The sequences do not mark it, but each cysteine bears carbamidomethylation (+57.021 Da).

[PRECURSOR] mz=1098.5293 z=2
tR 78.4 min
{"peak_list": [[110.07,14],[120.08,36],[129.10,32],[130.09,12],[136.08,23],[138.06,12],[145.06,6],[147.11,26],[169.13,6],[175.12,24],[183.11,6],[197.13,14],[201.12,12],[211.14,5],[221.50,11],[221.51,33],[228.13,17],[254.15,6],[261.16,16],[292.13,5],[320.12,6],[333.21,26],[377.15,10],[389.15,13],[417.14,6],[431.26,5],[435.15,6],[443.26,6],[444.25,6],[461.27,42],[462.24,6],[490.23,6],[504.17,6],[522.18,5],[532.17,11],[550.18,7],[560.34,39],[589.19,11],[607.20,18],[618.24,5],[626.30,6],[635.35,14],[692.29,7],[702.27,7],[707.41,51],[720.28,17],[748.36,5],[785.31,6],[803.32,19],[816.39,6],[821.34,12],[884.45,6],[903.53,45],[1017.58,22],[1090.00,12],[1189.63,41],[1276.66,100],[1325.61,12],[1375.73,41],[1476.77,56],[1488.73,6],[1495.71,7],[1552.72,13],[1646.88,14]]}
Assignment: DDN(deam)GFGLTVSGDNPVFVQSVK (99%)
PTMs: deamidation on N3 | Formula: C96H146N24O35 | Intensity explained: 74% | Bond coverage: 13 of 20 | Taxon: Homo sapiens | Neutral mass: 2195.044 Da | Stretches of unproven order: D1-F5, G11-D12, P14-V15, S19-V20
Peak identities:
120.08,Imm-F
129.10,y1-H2O
130.09,y1-NH3
145.06,int(SG)
147.11,y1
169.13,int(PV-CO)
183.11,int(TV-H2O)
197.13,int(PV)
201.12,int(TV)
228.13,int(VQ)
320.12,int(N(deam)GF)
333.21,y3
377.15,int(N(deam)GFG)
435.15,int(DN(deam)GF)
443.26,y4-H2O
444.25,y4-NH3
461.27,y4
462.24,int(FVQS)
522.18,a5
532.17,b5-H2O
550.18,b5
560.34,y5
589.19,b6-H2O
607.20,b6
692.29,a7
702.27,b7-H2O
707.41,y6
720.28,b7
803.32,b8-H2O
821.34,b8
903.53,y8
1017.58,y9
1189.63,y11
1276.66,y12
1375.73,y13
1476.77,y14
1646.88,y16

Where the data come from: Source species: Homo sapiens. Enzymatic digestion was performed using trypsin. Ions fragmented via HCD.